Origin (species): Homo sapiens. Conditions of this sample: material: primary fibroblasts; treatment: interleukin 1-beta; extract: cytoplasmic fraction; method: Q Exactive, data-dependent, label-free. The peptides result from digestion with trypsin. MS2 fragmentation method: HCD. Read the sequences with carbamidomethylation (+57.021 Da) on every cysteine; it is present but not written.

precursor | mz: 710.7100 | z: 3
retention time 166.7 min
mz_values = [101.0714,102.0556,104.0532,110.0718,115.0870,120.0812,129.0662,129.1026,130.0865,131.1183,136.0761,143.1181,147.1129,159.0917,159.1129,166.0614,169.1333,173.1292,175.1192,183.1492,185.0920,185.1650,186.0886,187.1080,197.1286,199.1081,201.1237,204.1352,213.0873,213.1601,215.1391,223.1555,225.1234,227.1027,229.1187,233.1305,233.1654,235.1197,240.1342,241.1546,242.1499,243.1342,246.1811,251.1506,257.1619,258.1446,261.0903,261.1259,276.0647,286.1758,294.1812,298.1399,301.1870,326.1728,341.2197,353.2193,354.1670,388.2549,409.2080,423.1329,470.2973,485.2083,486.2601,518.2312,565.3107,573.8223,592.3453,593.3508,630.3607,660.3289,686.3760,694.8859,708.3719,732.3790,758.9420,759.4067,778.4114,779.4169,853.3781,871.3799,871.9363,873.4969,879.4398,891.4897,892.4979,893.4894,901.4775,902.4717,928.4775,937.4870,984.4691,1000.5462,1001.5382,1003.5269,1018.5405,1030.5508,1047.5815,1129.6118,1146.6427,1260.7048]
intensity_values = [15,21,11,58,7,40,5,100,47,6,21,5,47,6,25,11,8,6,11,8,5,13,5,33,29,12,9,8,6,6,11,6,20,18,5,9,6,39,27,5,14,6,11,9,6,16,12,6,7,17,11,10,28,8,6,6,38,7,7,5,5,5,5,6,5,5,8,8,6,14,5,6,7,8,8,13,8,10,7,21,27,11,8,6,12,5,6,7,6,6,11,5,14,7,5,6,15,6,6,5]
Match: [Gln->pyro-Glu]-QLEMEKEIVSSTRLDLQK [near certain]
Chemical formula: C91H156N24O32S; Bond coverage: 11 of 17; From protein: Early endosome antigen 1 (EEA1, Q15075); Protein positions: 773-790; Protein's organism: Homo sapiens
Peak identities:
129.1026	y_1-H2O
147.1129	y_1
130.0865	y_1-NH3
354.1670	b_3
197.1286	a_2
871.9363	b_15^2+
871.3799	b_7
102.0556	immonium E
225.1234	b_2
258.1446	y_2-NH3
1047.5815	y_9
101.0714	immonium Q
1001.5382	y_17-NH3^2+
984.4691	b_8
104.0532	immonium M
326.1728	a_3
758.9420	y_13^2+
388.2549	y_3
853.3781	b_7-H2O
694.8859	y_12^2+
257.1619	y_2-H2O
1129.6118	y_10-NH3
1030.5508	y_9-NH3
1146.6427	y_10
928.4775	b_16^2+
518.2312	EMEK internal
630.3607	y_11^2+
686.3760	y_12-NH3^2+
485.2083	b_4
573.8223	y_10^2+
565.3107	y_10-NH3^2+
470.2973	KEIV internal
486.2601	y_4-NH3